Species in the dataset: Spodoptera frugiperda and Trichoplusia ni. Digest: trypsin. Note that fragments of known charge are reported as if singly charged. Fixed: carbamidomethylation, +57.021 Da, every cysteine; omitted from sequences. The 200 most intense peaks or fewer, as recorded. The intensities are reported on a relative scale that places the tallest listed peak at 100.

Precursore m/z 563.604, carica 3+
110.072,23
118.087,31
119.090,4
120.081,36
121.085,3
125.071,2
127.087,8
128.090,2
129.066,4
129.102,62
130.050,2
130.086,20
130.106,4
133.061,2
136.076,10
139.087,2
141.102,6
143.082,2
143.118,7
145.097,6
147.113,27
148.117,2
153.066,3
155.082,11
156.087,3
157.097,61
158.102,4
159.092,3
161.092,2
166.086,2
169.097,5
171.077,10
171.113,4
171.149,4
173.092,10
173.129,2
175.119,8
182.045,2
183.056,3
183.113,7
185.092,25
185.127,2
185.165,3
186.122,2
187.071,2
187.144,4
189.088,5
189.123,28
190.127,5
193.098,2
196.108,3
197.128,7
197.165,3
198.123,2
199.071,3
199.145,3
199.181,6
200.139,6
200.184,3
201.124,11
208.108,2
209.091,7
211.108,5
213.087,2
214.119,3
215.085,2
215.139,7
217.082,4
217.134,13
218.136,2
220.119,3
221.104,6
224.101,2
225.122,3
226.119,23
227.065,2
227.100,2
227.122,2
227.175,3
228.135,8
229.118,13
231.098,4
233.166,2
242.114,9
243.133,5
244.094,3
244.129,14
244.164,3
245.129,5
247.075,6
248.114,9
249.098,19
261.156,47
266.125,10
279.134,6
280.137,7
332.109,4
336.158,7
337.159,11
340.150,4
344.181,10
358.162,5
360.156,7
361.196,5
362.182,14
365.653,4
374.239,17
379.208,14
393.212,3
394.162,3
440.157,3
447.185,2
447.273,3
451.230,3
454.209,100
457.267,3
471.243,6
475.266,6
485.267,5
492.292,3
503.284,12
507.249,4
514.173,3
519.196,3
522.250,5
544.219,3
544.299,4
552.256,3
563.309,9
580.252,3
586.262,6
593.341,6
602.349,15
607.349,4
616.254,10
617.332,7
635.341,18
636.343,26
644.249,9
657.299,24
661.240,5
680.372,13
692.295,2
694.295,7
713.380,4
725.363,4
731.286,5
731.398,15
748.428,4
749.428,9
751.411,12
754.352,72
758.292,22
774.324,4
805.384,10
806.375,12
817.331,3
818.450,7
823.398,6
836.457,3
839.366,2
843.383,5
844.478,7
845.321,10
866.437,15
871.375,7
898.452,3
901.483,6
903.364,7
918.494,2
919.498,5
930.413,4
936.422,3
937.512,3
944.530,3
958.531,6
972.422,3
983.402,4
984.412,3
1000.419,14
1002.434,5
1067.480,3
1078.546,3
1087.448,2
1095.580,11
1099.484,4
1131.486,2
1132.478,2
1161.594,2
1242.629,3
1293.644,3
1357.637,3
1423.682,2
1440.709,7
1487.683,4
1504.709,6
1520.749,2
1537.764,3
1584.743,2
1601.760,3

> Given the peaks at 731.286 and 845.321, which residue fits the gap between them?
The residue matching the gap of 114.035 is asparagine (N), residue mass 114.043.

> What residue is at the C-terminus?
The residue is lysine (K).

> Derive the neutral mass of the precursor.
Using (m/z − 1.00728) × 3, the mass is 1687.790 Da.

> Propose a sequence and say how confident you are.
SPFDM(ox)HNLEVEINK
Assignment confidence: very strong, 99%

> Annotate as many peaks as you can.
129.102 [y1-H2O]; 157.097 [a2]; 261.156 [y2]; 120.081 [F immonium]; 147.113 [y1]; 185.092 [b2]; 110.072 [H immonium]; 758.292 [int PFDM(ox)HN]; 130.086 [y1-NH3]; 374.239 [y3]; 731.398 [y6]; 602.349 [y5]; 244.129 [y2-NH3]; 503.284 [y4]; 1095.580 [y9]; 845.321 [b7]; 644.249 [int PFDM(ox)H]; 844.478 [y7]; 1440.709 [y12-CH4SO]; 360.156 [int PFD]; 958.531 [y8]; 1504.709 [y12]; 471.243 [int LEVE]; 731.286 [b6]; 485.267 [y4-H2O]; 358.162 [int EVE]; 130.106 [y1-H2O iso1]; 158.102 [a2 iso1]; 713.380 [y6-H2O]; 340.150 [int EVE-H2O]; 1487.683 [y12-NH3]; 817.331 [a7]; 1293.644 [y11-CH4SO]; 1537.764 [y13-CH4SO]; 1242.629 [y10]; 1357.637 [y11]; 1601.760 [y13]; 514.173 [int DM(ox)HN]; 121.085 [F immonium iso1]; 1078.546 [y9-NH3]; 1087.448 [b9]; 447.185 [b4]; 1584.743 [y13-NH3]; 148.117 [y1 iso1]

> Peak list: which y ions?
y1, y2, y3, y4, y5, y6, y7, y8, y9, y10, y11, y12 and y13.

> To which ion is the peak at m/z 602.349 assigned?
The peak at m/z 602.349 is the ion y5, which here means the last 5 residues (VEINK), charge 1+.

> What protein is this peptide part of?
SFRICE_015520 (SFRICE_015520, A0A2H1WMD7, Spodoptera frugiperda), residues 232 to 245 (shared; other genes: 1).

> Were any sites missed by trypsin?
No, none.